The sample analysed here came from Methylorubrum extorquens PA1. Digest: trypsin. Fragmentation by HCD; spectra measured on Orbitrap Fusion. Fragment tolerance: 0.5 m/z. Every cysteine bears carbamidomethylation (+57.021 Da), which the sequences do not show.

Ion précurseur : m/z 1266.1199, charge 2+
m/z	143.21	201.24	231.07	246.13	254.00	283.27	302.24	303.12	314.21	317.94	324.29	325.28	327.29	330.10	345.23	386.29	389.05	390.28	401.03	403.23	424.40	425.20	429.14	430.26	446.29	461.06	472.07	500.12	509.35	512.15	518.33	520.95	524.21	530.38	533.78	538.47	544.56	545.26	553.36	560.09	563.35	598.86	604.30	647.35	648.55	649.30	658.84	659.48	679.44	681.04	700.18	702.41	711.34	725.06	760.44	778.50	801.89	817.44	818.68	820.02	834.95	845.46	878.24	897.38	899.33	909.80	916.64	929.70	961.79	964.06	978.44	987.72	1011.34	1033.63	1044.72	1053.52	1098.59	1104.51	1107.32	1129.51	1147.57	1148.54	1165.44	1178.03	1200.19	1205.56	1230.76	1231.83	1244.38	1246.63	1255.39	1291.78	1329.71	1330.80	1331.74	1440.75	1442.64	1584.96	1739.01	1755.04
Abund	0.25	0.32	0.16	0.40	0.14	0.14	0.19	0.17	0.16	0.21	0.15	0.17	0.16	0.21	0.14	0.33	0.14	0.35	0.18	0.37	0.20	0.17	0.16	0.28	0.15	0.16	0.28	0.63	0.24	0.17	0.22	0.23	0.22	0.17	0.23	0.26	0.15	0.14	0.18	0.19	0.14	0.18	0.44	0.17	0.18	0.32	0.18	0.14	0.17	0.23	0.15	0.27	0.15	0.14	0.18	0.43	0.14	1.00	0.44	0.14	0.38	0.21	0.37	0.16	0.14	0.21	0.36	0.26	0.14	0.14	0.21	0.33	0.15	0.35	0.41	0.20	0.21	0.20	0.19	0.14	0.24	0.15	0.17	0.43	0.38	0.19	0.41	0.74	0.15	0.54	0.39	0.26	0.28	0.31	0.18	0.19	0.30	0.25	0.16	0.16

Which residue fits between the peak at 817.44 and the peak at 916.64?
The gap equals 99.20 and corresponds to valine (V), which has a residue mass of 99.07.

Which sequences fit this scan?
SMVAEMEPDLVVWQVGTNDALAR
Match probability: 99%

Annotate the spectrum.
246.13 -> y2; 430.26 -> y4; 545.26 -> y5; 659.48 -> y6; 817.44 -> y8; 916.64 -> y9; 1044.72 -> y10; 1230.76 -> y11; 1329.71 -> y12; 518.33 -> b5; 649.30 -> b6; 778.50 -> b7; 201.24 -> b2-H2O; 760.44 -> y7 or b7-H2O

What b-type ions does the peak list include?
b5, b6 and b7.